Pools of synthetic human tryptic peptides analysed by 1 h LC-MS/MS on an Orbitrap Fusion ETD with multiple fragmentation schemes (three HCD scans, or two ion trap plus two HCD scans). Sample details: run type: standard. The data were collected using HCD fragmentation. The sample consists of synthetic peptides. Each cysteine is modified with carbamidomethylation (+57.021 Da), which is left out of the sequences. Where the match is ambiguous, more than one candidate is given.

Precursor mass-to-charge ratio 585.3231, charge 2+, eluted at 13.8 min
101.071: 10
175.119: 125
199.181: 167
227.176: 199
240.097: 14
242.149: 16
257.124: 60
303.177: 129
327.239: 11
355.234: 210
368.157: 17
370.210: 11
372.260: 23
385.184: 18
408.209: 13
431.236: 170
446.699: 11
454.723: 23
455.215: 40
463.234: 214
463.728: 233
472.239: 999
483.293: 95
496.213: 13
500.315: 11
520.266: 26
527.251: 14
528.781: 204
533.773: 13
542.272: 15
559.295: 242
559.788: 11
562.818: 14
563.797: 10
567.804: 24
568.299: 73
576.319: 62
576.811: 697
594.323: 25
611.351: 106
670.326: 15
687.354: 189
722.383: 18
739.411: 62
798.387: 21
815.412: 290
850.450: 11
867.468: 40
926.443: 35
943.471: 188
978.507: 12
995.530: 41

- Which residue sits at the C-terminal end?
  R, arginine.

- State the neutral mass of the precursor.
  1168.632 Da, found by subtracting 1.00728 from the m/z and multiplying the difference by 2.

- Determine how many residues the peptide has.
  9 residues.

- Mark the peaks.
  175.12 -> y1 +R | 303.18 -> y2 +Q | 431.24 -> y3 +Q | 559.30 -> y4 +Q | 687.35 -> y5 +Q | 815.41 -> y6 +Q | 408.21 -> y6^2 | 943.47 -> y7 +Q | 472.24 -> y7^2 | 528.78 -> y8^2 +L | 227.18 -> b2 +LL | 355.23 -> b3 +Q | 483.29 -> b4 +Q | 611.35 -> b5 +Q | 739.41 -> b6 +Q | 867.47 -> b7 +Q | 995.53 -> b8 +Q | 542.27 -> y4-17 | 670.33 -> y5-17 | 798.39 -> y6-17 | 926.44 -> y7-17 | 463.73 -> y7-17^2 | 520.27 -> y8-17^2 | 594.32 -> b5-17 | 722.38 -> b6-17 | 850.45 -> b7-17 | 978.51 -> b8-17 | 199.18 -> a2 | 327.24 -> a3 | 576.32 -> p-18^2 | 576.81 -> p-17^2 | 242.15 -> internal LQ | 257.12 -> internal QQ | 370.21 -> internal LQQ | 385.18 -> internal QQQ | 101.07 -> imm. Q

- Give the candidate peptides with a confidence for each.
  LLQQQQQQR
Match confidence: 0.99

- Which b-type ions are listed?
  b2, b3, b4, b5, b6, b7 and b8.

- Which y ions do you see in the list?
  y1, y2, y3, y4, y5, y6, y7 and y8.